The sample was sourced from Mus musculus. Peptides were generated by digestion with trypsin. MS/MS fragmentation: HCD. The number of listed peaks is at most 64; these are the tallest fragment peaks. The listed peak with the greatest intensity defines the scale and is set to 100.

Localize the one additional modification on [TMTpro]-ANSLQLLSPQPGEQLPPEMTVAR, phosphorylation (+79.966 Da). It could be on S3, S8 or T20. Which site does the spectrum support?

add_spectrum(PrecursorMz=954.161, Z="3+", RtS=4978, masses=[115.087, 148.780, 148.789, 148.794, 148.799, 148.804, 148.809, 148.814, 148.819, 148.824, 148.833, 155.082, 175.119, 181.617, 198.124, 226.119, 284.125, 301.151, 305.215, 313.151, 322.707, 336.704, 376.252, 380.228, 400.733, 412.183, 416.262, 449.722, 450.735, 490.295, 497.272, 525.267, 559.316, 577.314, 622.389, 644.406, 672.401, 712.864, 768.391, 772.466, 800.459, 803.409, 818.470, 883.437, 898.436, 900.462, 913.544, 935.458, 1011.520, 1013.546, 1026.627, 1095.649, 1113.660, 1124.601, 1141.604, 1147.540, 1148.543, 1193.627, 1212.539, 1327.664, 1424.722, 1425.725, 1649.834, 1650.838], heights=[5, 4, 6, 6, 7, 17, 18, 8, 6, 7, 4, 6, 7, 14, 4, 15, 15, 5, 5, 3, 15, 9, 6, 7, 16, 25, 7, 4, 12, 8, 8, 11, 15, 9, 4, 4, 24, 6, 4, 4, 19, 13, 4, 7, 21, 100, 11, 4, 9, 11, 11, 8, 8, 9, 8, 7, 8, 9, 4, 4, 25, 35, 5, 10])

The modification is on S3: [TMTpro]-ANS[Phospho]LQLLSPQPGEQLPPEMTVAR. When tested against b5 at 898.436, b6 at 1011.520 and b7 at 1124.601, the placement at S3 holds and the placement at S8 does not. The modification must be on S3, not on T20, to fit b5 at 898.436, y8 at 900.462 and y13 at 1424.722.

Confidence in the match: 0.99
Ion assignments: 155.08 (internal PG) | 175.12 (y1) | 198.12 (internal PQ-CO) | 226.12 (internal PQ) | 284.13 (internal PGE) | 305.22 (whole tag) | 313.15 (internal SPQ) | 376.25 (b1) | 412.18 (internal QPGE) | 450.74 (y8++) | 490.30 (b2) | 525.27 (internal PGEQL) | 559.32 (b3-H3PO4) | 577.31 (y5) | 672.40 (b4-H3PO4) | 712.86 (y13++) | 800.46 (b5-H3PO4) | 803.41 (y7) | 883.44 (y8-NH3) | 898.44 (b5) | 900.46 (y8) | 913.54 (b6-H3PO4) | 1011.52 (b6) | 1013.55 (y9) | 1026.63 (b7-H3PO4) | 1113.66 (b8-H3PO4) | 1124.60 (b7) | 1141.60 (y10) | 1193.63 (b8-H2O) | 1327.66 (y12) | 1424.72 (y13) | 1425.73 (y13 isotope) | 1649.83 (y15) | 1650.84 (y15 isotope)